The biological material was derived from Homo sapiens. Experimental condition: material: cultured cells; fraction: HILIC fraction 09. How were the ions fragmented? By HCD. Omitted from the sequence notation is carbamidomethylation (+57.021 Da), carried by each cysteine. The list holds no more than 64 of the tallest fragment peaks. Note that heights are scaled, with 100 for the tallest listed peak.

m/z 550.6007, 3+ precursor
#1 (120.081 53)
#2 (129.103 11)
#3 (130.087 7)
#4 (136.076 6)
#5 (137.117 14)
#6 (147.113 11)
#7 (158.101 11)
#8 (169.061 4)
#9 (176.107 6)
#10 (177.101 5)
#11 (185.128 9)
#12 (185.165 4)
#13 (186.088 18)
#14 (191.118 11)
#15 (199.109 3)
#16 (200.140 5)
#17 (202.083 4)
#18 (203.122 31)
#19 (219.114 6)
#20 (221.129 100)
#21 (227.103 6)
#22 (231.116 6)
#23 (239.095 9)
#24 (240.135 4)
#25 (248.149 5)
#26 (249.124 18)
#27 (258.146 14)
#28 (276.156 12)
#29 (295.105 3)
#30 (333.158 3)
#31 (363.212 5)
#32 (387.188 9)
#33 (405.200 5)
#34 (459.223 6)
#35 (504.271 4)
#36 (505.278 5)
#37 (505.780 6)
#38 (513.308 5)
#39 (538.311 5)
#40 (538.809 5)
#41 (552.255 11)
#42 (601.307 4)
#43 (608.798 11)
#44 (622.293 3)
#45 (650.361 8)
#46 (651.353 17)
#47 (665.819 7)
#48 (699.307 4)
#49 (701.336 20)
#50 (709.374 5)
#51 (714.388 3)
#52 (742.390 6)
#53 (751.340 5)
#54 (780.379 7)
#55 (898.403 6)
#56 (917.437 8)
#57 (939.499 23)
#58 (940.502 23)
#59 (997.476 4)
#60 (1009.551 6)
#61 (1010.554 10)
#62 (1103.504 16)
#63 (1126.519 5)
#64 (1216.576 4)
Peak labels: 147.113 y1, 276.156 y2, 405.200 y3, 504.271 y4, 780.379 y6, 917.437 y7, 459.223 y7^2+, 1103.504 y9, 552.255 y9^2+, 608.798 y10^2+, 665.819 y11^2+, 701.336 y12^2+, 249.124 b2, 129.103 y1-H2O, 130.087 y1-NH3, 258.146 y2-H2O, 387.188 y3-H2O, 231.116 b2-H2O, 221.129 a2, 186.088 internal-AN, 191.118 internal-FA-CO, 219.114 internal-FA, 333.158 internal-FAN, 120.081 imm(F)
Candidate: TFANLGEHEFVEEK
Assignment confidence: very strong
Elemental formula: C74H108N18O25; Error: +4.2 ppm; Intensity explained: 56%; Bond coverage: 10 of 13; Source protein: SUMO-activating enzyme subunit 1 (SAE1, Q9UBE0); Position in protein: 165-178; Protein's organism: Homo sapiens; Observed mass: 1648.780 Da; Residues whose order the peaks leave open: T1-F2, G6-E7, E9-F10